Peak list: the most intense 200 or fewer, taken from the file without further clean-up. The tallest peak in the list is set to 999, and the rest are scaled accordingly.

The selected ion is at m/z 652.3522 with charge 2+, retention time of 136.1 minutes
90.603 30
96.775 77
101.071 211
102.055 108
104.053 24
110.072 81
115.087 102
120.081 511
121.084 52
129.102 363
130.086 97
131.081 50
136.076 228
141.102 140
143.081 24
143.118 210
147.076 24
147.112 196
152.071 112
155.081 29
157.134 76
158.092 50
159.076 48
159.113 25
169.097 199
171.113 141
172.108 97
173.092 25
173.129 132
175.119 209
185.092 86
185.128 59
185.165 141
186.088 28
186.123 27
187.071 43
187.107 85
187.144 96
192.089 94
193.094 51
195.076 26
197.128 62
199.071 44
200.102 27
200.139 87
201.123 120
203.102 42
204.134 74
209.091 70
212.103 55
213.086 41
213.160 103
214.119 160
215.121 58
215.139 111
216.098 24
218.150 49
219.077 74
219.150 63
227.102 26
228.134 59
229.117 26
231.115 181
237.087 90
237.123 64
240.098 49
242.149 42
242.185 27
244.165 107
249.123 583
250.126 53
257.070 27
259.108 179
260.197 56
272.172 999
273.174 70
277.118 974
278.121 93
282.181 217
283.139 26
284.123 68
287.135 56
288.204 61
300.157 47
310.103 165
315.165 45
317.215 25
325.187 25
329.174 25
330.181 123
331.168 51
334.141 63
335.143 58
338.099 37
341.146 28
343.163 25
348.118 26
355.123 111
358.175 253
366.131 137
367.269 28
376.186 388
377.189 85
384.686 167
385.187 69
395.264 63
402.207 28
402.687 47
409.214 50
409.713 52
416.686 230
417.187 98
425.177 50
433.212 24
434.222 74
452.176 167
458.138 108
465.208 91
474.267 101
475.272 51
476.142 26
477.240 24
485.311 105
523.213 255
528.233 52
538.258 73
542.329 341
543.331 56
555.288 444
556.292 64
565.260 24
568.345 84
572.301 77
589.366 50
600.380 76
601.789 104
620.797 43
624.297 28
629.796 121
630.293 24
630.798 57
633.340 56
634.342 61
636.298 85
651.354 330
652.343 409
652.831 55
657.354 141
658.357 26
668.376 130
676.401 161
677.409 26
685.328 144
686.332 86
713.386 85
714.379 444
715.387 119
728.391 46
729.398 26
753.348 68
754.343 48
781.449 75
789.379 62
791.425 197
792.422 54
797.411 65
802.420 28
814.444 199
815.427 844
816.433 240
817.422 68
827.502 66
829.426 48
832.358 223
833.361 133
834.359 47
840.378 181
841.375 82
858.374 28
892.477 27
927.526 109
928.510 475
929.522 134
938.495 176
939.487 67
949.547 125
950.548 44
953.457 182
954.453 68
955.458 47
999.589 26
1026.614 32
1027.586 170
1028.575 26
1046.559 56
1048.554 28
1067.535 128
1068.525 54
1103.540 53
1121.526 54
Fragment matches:
147.112 y1
260.197 y2
485.311 y4
542.329 y5
657.354 y6
714.379 y7
815.427 y8
928.510 y9
1027.586 y10
277.118 b2
376.186 b3
129.102 y1-H2O
130.086 y1-NH3
242.185 y2-H2O
797.411 y8-H2O
259.108 b2-H2O
358.175 b3-H2O
572.301 b5-H2O
102.055 a1
249.123 a2
652.343 prec++
283.139 int GPQ
101.071 immonium Q
120.081 immonium F
121.084 immonium F isotope
250.126 a2 isotope
278.121 b2 isotope
377.189 b3 isotope
543.331 y5 isotope
658.357 y6 isotope
715.387 y7 isotope
816.433 y8 isotope
929.522 y9 isotope
Sequence: EFVITGN[Deamidated]GPQIK, 0.99
Molecular formula: C59H94N14O19; Explained intensity: 35%; Bonds covered: 9 of 11; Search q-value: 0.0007; Precursor neutral mass: 1302.690 Da; Residues the ladder does not order: E1-F2, P9-Q10

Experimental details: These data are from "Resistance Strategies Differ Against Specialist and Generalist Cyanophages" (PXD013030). Peptides were generated by digestion with trypsin. The instrument was Q Exactive, and the fragmentation method was HCD.